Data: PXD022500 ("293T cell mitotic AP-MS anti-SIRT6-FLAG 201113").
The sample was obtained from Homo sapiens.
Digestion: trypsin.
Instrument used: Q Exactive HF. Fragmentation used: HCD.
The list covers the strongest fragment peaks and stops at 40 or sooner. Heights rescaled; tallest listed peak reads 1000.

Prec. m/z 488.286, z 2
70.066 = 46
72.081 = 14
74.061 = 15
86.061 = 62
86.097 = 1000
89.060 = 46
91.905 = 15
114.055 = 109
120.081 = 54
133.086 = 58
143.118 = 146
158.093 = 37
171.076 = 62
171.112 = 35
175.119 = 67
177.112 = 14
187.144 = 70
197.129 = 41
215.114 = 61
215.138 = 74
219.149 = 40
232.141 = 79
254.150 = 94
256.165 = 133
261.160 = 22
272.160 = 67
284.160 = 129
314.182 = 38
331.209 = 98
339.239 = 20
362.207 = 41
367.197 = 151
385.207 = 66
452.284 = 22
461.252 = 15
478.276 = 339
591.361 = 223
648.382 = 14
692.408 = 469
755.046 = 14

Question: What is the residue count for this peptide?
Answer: It contains 9 residues.

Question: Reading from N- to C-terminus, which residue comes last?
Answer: Arginine (R)

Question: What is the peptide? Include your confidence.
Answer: {"(ac)-AGLTLFVGR": "very strong, 99%"}

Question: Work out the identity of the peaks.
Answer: 175.119 [y1] | 232.141 [y2] | 331.209 [y3] | 478.276 [y4] | 591.361 [y5] | 692.408 [y6] | 114.055 [b1] | 171.076 [b2] | 284.160 [b3] | 385.207 [b4] | 158.093 [y1-NH3] | 215.114 [y2-NH3] | 314.182 [y3-NH3] | 461.252 [y4-NH3] | 367.197 [b4-H2O] | 86.061 [a1] | 256.165 [a3] | 143.118 [internal-GL-CO] | 171.112 [internal-GL] | 187.144 [internal-LT-CO] | 197.129 [internal-LT-H2O] | 215.138 [internal-LT] | 254.150 [internal-GLT-H2O] | 261.160 [internal-LF] | 272.160 [internal-GLT] | 362.207 [internal-TLF] | 72.081 [V immonium] | 74.061 [T immonium] | 86.097 [L/I immonium] | 120.081 [F immonium]